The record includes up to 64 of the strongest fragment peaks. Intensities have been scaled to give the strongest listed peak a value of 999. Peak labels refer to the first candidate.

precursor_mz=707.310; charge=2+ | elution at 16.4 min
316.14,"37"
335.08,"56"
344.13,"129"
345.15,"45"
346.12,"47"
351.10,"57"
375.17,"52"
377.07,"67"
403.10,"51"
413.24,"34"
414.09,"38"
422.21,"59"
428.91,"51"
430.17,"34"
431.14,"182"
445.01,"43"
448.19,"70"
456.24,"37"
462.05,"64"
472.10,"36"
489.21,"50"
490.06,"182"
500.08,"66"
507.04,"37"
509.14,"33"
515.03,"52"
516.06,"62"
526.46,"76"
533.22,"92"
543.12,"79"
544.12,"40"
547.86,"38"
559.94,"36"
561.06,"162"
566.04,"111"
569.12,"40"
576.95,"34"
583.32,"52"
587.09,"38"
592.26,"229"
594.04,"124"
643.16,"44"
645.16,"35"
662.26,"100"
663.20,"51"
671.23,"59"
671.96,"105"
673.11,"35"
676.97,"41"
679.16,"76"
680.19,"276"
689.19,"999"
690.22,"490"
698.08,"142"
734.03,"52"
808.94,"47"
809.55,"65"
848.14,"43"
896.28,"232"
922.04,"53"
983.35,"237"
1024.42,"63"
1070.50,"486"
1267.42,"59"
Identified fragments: 351.10 is y3; 422.21 is y4; 509.14 is y5; 566.04 is y6; 680.19 is y7; 896.28 is y9; 983.35 is y10; 1070.50 is y11; 592.26 is y12^2; 344.13 is b3; 431.14 is b4; 848.14 is b8; 1267.42 is b13; 662.26 is y7-H2O; 413.24 is b4-H2O; 500.08 is b5-H2O; 587.09 is b6-H2O; 316.14 is a3; 403.10 is a4; 490.06 is a5; 698.08 is p-H2O^2
Peptide matches:
  DDISSSENGSAGFK (0.99)
PTMs: none; Molecular formula: C57H88N16O26; Share of listed intensity explained: 42%; Bond coverage: 10 of 13; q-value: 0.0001

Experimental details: The digestion used trypsin. Run on Orbitrap Fusion Lumos, fragmented with CID. Expect fragment mass errors of up to 0.5 m/z.